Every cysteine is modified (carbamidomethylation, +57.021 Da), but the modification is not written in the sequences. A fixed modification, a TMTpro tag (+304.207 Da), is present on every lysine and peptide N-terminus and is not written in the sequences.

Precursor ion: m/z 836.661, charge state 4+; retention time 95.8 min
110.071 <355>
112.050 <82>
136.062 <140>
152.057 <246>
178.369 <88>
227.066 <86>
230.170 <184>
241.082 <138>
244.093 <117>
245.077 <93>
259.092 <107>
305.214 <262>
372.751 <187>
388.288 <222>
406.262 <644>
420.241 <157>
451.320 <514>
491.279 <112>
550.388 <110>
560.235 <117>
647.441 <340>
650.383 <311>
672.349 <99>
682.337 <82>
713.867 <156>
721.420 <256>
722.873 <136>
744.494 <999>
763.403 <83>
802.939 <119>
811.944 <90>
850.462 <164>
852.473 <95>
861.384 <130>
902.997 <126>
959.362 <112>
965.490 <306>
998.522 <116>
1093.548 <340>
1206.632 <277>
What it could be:
1) TPFAEDQLHT[Phospho]VPERS[Phospho]PENSPPVK [45%]
2) TPFAEDQLHT[Phospho]VPERSPENS[Phospho]PPVK [45%]
3) TPFAEDQLHTVPERS[Phospho]PENS[Phospho]PPVK [5%]
Source protein: Protein Shroom3 (Shroom3, Q9QXN0) | Location: 425-447
Interpreted peaks, taking the likeliest candidate:
744.494: y4
406.262: b1
451.320: y1
110.071: imm H
647.441: y3
1093.548: b7
650.383: b3
965.490: b6
1206.632: b8
305.214: whole tag
721.420: b4
372.751: y4 2+
850.462: b5
713.867: b10-H3PO4 2+
560.235: int PFAED
244.093: int DQ
550.388: y2
672.349: b9 2+
245.077: int ED
227.066: int ED-H2O
763.403: b11-H3PO4 2+

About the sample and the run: Sample: Mus musculus. Enzyme: trypsin. Acquisition: HCD on Orbitrap Fusion Lumos.